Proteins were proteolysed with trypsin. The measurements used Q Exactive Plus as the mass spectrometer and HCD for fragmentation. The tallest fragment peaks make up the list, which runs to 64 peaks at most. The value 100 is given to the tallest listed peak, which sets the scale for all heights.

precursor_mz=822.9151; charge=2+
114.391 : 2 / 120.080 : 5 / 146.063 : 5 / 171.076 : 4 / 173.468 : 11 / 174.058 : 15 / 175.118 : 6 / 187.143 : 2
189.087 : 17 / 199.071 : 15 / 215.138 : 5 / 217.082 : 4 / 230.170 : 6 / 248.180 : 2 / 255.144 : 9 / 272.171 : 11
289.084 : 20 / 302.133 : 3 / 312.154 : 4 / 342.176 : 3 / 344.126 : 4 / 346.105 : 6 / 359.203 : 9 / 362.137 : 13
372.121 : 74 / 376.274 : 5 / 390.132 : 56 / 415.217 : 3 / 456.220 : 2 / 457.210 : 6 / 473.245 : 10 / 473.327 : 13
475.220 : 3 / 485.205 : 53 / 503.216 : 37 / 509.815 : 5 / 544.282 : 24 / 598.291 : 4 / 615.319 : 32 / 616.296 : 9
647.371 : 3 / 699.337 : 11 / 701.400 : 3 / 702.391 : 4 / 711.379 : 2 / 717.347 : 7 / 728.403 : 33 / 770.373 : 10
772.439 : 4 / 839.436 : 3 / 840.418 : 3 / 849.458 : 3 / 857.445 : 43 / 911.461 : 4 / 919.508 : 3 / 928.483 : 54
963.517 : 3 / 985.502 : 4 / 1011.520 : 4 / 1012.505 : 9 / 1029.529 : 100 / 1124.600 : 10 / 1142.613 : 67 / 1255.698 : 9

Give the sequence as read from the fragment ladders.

Charge 2+ and m/z 822.9151 put the neutral mass of the precursor at 1643.816 Da.

Take water plus a proton (19.018) as the start and read the y series from the C-terminus:
y1 175.118: +156.100 = R
y2 272.171: +97.053 = P
y3 359.203: +87.032 = S
y4 473.245: +114.042 = N
y5 544.282: +71.037 = A
y6 615.319: +71.037 = A
y7 728.403: +113.084 = L/I
y8 857.445: +129.042 = E
y9 928.483: +71.038 = A
y10 1029.529: +101.046 = T
y11 1142.613: +113.084 = L/I
y12 1255.698: +113.085 = L/I
Mass difference, last y ion to MH+: 389.12 = unidentified residues

b series, N-terminal end first, starting from the mass of a proton (1.007):
b1 174.058: +173.051 = M with the terminal +42.01
b2 289.084: +115.026 = D
b3 390.132: +101.048 = T
b4 503.216: +113.084 = L/I
b5 616.296: +113.080 = L/I
b6 717.347: +101.051 = T

(+42.01)-MDTLLTAEIAANSPR matches; calculated mass 1643.819 Da. Caveat: nothing in these steps tells L from I.

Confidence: confident, 99%
Fragment assignments: a1 (146.063), b1 (174.058), y1 (175.118), internal TL-CO (187.143), internal DT-CO (189.087), internal DT-H2O (199.071), internal TL (215.138), internal DT (217.082), y2-NH3 (255.144), y2 (272.171), b2 (289.084), internal TAE (302.133), y3-NH3 (342.176), y3 (359.203), a3 (362.137), b3-H2O (372.121), b3 (390.132), internal LTAE (415.217), y4-NH3 (456.220), y4 (473.245), a4 (475.220), b4-H2O (485.205), b4 (503.216), y5 (544.282), b5-H2O (598.291), y6 (615.319), b5 (616.296), b6-H2O (699.337), y7-NH3 (711.379), b6 (717.347), y7 (728.403), b7-H2O (770.373), y8-H2O (839.436), y8-NH3 (840.418), y8 (857.445), y9-NH3 (911.461), y9 (928.483), y10-H2O (1011.520), b9-H2O (1012.505), y10 (1029.529), y11-H2O (1124.600), y11 (1142.613), y12 (1255.698)